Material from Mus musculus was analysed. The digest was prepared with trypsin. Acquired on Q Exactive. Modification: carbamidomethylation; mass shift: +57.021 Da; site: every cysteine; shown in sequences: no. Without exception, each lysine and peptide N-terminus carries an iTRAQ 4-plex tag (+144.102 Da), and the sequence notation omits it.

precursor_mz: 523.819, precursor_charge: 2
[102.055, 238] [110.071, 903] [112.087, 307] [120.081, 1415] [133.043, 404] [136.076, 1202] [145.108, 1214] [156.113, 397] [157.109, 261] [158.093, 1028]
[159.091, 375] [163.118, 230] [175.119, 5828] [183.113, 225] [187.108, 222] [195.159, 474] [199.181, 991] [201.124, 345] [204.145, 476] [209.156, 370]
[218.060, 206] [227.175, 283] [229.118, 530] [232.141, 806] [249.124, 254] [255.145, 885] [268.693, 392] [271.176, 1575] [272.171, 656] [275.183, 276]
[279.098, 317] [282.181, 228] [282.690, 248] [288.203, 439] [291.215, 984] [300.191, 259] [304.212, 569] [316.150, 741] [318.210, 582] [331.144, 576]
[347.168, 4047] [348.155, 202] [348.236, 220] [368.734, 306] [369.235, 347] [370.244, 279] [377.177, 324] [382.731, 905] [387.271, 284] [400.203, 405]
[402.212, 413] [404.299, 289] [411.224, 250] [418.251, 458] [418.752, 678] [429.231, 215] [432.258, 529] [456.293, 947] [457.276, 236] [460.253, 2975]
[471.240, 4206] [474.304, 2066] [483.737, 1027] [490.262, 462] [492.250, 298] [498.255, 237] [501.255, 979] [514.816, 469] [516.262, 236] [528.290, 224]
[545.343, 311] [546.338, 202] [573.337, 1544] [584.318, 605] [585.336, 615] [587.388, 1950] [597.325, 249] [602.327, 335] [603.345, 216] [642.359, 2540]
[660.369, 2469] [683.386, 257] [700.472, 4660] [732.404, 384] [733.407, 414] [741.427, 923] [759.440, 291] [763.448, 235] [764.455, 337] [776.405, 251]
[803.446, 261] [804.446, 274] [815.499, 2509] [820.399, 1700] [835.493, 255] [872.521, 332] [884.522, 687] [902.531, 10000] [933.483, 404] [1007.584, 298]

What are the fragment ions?
y1 +R: 175.119
y2 +L: 288.203
y3 +V: 387.271
y4 +S: 474.304
y5 +I: 587.388
y6 +L: 700.472
y7 +D: 815.499
b1 +S: 232.141
b2 +D: 347.168
b3 +L: 460.253
b4 +I: 573.337
b5 +S: 660.369
b6 +V: 759.440
b7 +L: 872.521
y1-H2O: 157.109
y1-NH3: 158.093
y2-NH3: 271.176
y3-NH3: 370.244
y4-H2O: 456.293
y4-NH3: 457.276
b5-H2O: 642.359
b6-H2O: 741.427
a1: 204.145
a3: 432.258
a4: 545.343
parent-H2O++: 514.816
int(IS-H2O): 183.113
int(SV): 187.108
int(LI-CO): 199.181
int(IS): 201.124
int(LI): 227.175
int(DL): 229.118
int(ISV-H2O): 282.181
int(ISV): 300.191
immonium R-NH3: 112.087
tag ion: 145.108

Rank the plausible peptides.
#1 SDLISVLR: very strong

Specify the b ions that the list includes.
b1, b2, b3, b4, b5, b6 and b7.

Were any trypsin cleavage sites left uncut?
Count: 0.

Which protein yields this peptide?
Sphingomyelin phosphodiesterase 2 (Smpd2, O70572), residues 300 to 307; number of other genes with the same peptide: 1.